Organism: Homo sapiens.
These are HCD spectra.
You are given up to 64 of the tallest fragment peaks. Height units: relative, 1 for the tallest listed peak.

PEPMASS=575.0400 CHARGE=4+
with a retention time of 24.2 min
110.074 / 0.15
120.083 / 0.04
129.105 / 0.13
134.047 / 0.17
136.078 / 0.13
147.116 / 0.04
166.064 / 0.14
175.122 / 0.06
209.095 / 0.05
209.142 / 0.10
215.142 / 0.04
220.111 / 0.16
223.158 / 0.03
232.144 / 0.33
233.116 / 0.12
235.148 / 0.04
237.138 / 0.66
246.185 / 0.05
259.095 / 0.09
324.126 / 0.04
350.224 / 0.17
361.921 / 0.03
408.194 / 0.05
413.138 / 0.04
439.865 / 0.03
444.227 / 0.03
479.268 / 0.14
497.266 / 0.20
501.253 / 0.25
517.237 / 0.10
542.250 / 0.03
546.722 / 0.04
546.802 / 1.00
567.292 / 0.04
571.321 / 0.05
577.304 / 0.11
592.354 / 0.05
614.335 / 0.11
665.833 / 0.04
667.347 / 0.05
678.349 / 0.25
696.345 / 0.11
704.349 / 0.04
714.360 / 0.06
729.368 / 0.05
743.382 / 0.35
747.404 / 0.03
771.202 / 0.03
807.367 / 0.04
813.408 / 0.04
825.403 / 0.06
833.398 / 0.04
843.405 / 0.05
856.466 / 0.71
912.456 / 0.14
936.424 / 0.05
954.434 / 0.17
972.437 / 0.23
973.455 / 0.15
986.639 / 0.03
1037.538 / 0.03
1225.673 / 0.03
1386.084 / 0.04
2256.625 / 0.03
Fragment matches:
y1 +R 175.12
y2 +G 232.14
y4 +PD 444.23
y5 +G 501.25
y6 +I 614.34
y7 +E 743.38
y8 +I 856.47
y9++ +H 497.27
y10++ +V 546.80
VHI internal 350.22
VHIE internal 479.27
Imm-H 110.07
Imm-F 120.08
Peptide candidates:
1) N[Deamidated]FFSPLNPMRVHIEIGPDGR (40%)
2) NFFSPLN[Deamidated]PMRVHIEIGPDGR (35%)
3) NFFSPLNPMRVHIEIGPDGR picked at isotope +1 (15%)
Source protein: Heterogeneous nuclear ribonucleoprotein H2 (HNRNPH2, P55795) | Location: 307-326 | Protein's organism: Homo sapiens | Observed mass: 2296.131 Da